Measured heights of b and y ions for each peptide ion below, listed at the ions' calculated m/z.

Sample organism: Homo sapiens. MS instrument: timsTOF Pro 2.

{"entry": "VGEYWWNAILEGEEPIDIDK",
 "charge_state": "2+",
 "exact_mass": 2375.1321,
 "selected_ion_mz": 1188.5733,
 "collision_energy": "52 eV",
 "mz_values": [286.140, 375.224, 449.203, 490.251, 635.282, 700.388, 821.362, 829.430, 935.405, 958.473, 1006.442, 1015.494, 1119.526, 1144.537, 1257.621, 1361.652, 1441.742],
 "intensity_values": [71, 62, 83, 33, 53, 70, 100, 59, 52, 47, 46, 85, 40, 38, 76, 15, 17],
 "label": ["b3", "y3", "b4", "y4", "b5", "y6", "b6", "y7", "b7", "y8", "b8", "y9", "b9", "y10", "y11", "b11", "y13"]}

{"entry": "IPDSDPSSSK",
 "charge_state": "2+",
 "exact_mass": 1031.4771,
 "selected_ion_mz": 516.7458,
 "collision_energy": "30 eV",
 "mz_values": [326.171, 408.209, 505.262, 620.289, 707.321, 712.315, 822.348, 919.400],
 "intensity_values": [6, 44, 100, 68, 80, 6, 50, 74],
 "label": ["b3", "y4", "y5", "y6", "y7", "b7", "y8", "y9"]}

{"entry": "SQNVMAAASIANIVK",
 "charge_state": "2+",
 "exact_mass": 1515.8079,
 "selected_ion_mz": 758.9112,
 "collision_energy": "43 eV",
 "mz_values": [216.098, 246.181, 330.141, 359.265, 429.209, 473.308, 544.345, 560.250, 631.287, 657.429, 702.324, 744.461, 773.361, 815.499, 860.393, 886.536, 957.573, 1088.613, 1187.682, 1271.641, 1301.725],
 "intensity_values": [23, 21, 39, 10, 88, 30, 25, 22, 24, 18, 11, 89, 11, 58, 13, 100, 97, 71, 19, 4, 13],
 "label": ["b2", "y2", "b3", "y3", "b4", "y4", "y5", "b5", "b6", "y6", "b7", "y7", "b8", "y8", "b9", "y9", "y10", "y11", "y12", "b13", "y13"]}

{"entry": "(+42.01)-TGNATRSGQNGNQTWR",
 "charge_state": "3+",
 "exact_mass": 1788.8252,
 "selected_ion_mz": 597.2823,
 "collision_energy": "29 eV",
 "mz_values": [574.266, 704.347, 730.348, 738.359, 795.380, 808.364, 823.891, 875.412],
 "intensity_values": [80, 25, 39, 76, 47, 57, 100, 51],
 "label": ["y10^2", "y5", "b7", "y13^2", "y14^2", "b15^2", "y15^2", "y7"]}

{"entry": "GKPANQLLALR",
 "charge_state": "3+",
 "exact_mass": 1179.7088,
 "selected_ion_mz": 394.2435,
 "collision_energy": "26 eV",
 "mz_values": [359.240, 472.324, 585.408, 596.315, 709.399, 713.467, 822.483, 898.547],
 "intensity_values": [77, 100, 79, 75, 72, 80, 81, 80],
 "label": ["y3", "y4", "y5", "b6", "b7", "y6", "b8", "y8"]}

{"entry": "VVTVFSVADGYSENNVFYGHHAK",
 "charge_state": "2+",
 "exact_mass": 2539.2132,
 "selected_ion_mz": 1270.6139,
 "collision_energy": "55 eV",
 "mz_values": [355.209, 549.289, 803.466, 859.421, 918.493],
 "intensity_values": [90, 79, 100, 16, 91],
 "label": ["y3", "y5", "b8", "y7", "b9"]}

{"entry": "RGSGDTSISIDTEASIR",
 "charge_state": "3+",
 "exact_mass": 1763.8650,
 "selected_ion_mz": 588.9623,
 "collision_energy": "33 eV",
 "mz_values": [288.203, 331.149, 338.685, 358.183, 375.235, 387.691, 431.207, 446.272, 473.210, 574.258, 575.315, 595.786, 661.290, 676.362, 704.352, 774.374, 776.378, 791.389, 861.406, 904.473, 974.490, 991.505, 1089.517],
 "intensity_values": [20, 37, 3, 3, 31, 26, 30, 22, 35, 15, 38, 13, 100, 24, 21, 14, 8, 87, 19, 37, 26, 24, 3],
 "label": ["y2", "b7^2", "y6^2", "b4", "y3", "b8^2", "b9^2", "y4", "b5", "b6", "y5", "b12^2", "b7", "y6", "y13^2", "b8", "y15^2", "y7", "b9", "y8", "b10", "y9", "b11"]}

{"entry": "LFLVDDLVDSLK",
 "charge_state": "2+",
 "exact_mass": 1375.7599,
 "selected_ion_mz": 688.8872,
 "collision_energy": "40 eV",
 "mz_values": [260.197, 261.160, 347.229, 374.244, 462.256, 473.312, 561.324, 674.408, 703.366, 789.435, 816.450, 904.462, 915.519, 1003.531, 1116.615, 1117.578, 1263.683],
 "intensity_values": [22, 38, 21, 33, 52, 29, 20, 36, 12, 30, 15, 100, 9, 65, 74, 28, 23],
 "label": ["y2", "b2", "y3", "b3", "y4", "b4", "y5", "y6", "b6", "y7", "b7", "y8", "b8", "y9", "y10", "b10", "y11"]}

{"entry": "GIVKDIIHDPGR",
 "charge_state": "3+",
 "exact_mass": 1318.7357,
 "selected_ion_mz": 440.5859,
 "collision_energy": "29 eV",
 "mz_values": [232.140, 291.143, 329.193, 398.276, 404.227, 444.220, 461.741, 513.303, 525.788, 575.322, 581.279, 626.387, 694.363, 739.471, 807.447, 922.474, 1050.569],
 "intensity_values": [72, 75, 53, 54, 75, 82, 67, 100, 49, 25, 83, 62, 93, 67, 38, 37, 59],
 "label": ["y2", "y5^2", "y3", "b4", "y7^2", "y4", "y8^2", "b5", "y9^2", "y10^2", "y5", "b6", "y6", "b7", "y7", "y8", "y9"]}

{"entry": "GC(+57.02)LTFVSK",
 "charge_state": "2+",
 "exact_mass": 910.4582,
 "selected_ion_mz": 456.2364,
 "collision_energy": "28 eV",
 "mz_values": [218.059, 333.213, 480.282, 581.329, 694.413, 765.360],
 "intensity_values": [63, 65, 28, 100, 36, 34],
 "label": ["b2", "y3", "y4", "y5", "y6", "b7"]}

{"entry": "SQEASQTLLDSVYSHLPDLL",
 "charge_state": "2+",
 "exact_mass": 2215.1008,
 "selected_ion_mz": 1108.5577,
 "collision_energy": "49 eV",
 "mz_values": [345.140, 416.178, 457.266, 503.210, 570.350, 631.268, 707.409, 732.316, 794.441, 845.400, 957.504, 958.484, 1073.511, 1143.604, 1258.631, 1259.611, 1371.715, 1484.800],
 "intensity_values": [39, 88, 86, 83, 26, 57, 70, 77, 95, 100, 64, 48, 42, 35, 61, 43, 61, 42],
 "label": ["b3", "b4", "y4", "b5", "y5", "b6", "y6", "b7", "y7", "b8", "y8", "b9", "b10", "y10", "y11", "b12", "y12", "y13"]}